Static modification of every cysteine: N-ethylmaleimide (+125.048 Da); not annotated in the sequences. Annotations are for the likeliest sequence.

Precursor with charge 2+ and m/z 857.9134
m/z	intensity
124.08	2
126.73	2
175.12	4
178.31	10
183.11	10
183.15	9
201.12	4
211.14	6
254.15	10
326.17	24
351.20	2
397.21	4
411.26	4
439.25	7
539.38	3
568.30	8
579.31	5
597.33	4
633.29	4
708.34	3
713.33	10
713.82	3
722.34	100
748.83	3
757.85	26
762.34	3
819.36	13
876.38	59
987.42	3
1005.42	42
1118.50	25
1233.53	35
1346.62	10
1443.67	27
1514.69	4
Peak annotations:
175.12 y1
633.29 y5
762.34 y6
819.36 y7
876.38 y8
1005.42 y9
1118.50 y10
1233.53 y11
1346.62 y12
1443.67 y13
722.34 y13²⁺
1514.69 y14
757.85 y14²⁺
201.12 b2
597.33 b6
713.33 y13-H2O²⁺
713.82 y13-NH3²⁺
183.11 b2-H2O
254.15 b3-H2O
351.20 b4-H2O
579.31 b6-H2O
183.15 int PL-CO
211.14 int PL
326.17 int PLD
397.21 int APLD
439.25 int PLDL
568.30 int PLDLE
Ranking:
#1 ISAPLDLEGGENNTER	0.99
Mods: none; Elemental formula: C70H115N21O29; Intensity explained: 94%; Protein: Glutathione S-transferase, C-terminal-like protein (FGENESH: predicted gene_7.307, A0A0K3CLG9); Residues: 86-101; Species: Rhodotorula toruloides; Neutral mass: 1713.812 Da; Order taken from the database: I1-S2, N12-E15

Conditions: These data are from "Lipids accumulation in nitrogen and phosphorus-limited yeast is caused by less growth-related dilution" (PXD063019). The study covers Yarrowia lipolytica and Rhodotorula toruloides. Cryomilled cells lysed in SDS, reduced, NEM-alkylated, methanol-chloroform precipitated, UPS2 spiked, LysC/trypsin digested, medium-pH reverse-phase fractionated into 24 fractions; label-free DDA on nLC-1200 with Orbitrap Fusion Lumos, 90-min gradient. Sample conditions: strain: IFO0880; material: cells; method: label-free data-dependent acquisition, Orbitrap Fusion Lumos. Digestion protease: trypsin. The spectra were recorded with HCD fragmentation.